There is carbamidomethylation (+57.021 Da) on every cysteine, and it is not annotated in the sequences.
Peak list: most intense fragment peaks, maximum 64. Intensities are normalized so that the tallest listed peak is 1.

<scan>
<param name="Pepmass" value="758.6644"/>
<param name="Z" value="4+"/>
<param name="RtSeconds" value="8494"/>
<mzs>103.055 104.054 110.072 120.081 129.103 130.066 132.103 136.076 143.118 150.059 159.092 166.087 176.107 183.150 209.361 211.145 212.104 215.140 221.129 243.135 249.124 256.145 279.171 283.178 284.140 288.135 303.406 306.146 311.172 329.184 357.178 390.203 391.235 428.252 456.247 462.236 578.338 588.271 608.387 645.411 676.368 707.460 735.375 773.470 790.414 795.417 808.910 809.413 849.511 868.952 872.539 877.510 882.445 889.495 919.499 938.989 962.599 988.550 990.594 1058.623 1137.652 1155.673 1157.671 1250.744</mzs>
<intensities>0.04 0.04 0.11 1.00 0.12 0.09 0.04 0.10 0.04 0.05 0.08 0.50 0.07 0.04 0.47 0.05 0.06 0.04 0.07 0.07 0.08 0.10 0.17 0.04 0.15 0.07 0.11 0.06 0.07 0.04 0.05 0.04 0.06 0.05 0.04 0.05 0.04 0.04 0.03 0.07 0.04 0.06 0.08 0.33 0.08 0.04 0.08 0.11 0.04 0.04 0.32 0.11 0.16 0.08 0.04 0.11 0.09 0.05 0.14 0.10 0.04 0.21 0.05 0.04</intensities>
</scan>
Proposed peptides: {"FTGIKENVVGEGTHFFIPWVQRPIIF": "99%"}
Modifications: none
Elemental formula: C147H215N35O35
Monoisotopic mass: 3030.6120 Da
Mass error: +5.4 ppm
Bond coverage: 15 of 25
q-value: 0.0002
Source protein: Prohibitin 1 (Phb1, P24156)
Residues: 42-67
Protein's organism: Drosophila melanogaster
Peptide ends: one end was not made by the enzyme
Ion assignments:
120.081 → F immonium
166.087 → y(1)
773.470 → y(6)
872.539 → y(7)
1155.673 → y(9)
279.171 → y(2)
882.445 → b(16)²⁺
284.140 → int PW
938.989 → b(17)²⁺
110.072 → H immonium
809.413 → b(15)²⁺ 13C
256.145 → int PW-CO
1058.623 → y(8)
735.375 → b(14)²⁺
790.414 → b(7)
249.124 → b(2)
159.092 → W immonium
808.910 → b(15)²⁺
221.129 → a(2)
288.135 → b(3)-H2O
645.411 → y(5)
306.146 → b(3)
211.145 → int IP
988.550 → b(9)
428.252 → int GIKE
183.150 → int IP-CO
578.338 → y(9)²⁺
676.368 → b(6)

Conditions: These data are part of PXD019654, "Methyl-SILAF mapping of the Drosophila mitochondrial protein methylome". Sample source (organism): Drosophila melanogaster. Proteolytic enzyme: trypsin. Ions fragmented via HCD.